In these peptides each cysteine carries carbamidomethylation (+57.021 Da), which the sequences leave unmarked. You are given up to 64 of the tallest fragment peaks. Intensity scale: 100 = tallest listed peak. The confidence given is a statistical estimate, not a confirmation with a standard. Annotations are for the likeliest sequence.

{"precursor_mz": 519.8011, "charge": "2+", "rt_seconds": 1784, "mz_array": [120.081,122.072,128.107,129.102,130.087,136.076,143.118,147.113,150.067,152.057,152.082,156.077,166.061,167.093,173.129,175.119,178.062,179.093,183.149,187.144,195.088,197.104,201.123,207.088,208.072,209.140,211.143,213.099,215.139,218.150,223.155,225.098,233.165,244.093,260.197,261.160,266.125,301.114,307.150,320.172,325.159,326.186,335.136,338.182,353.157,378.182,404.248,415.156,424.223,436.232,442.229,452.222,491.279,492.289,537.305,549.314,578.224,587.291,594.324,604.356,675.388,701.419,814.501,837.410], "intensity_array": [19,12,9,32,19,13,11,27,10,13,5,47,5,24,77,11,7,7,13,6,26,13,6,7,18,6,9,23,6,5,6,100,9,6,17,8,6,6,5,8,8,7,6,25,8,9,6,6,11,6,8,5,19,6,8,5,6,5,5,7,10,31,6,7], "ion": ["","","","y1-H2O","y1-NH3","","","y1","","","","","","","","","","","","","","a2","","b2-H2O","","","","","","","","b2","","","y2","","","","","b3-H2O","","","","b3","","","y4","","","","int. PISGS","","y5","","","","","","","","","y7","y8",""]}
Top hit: SHLPISGSIK (confident, 99%)
Chemical formula: C46H79N13O14
Calculated monoisotopic mass: 1037.5869 Da
Share of listed intensity explained: 36%
Bond coverage: 6 of 9
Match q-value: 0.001
From protein: D-serine dehydratase (dsdA, B4EUC4)
Protein positions: 111-120
Species: Proteus mirabilis
Precursor neutral mass: 1037.588 Da

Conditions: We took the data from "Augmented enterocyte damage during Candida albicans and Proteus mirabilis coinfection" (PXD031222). Species in the dataset: Candida albicans and Proteus mirabilis HI4320. The sample: strain: HI4320; medium: KBM cell culture medium; treatment: none (unconditioned medium); time: 5 h. Proteins were cut into peptides with trypsin. Recorded on Q Exactive HF.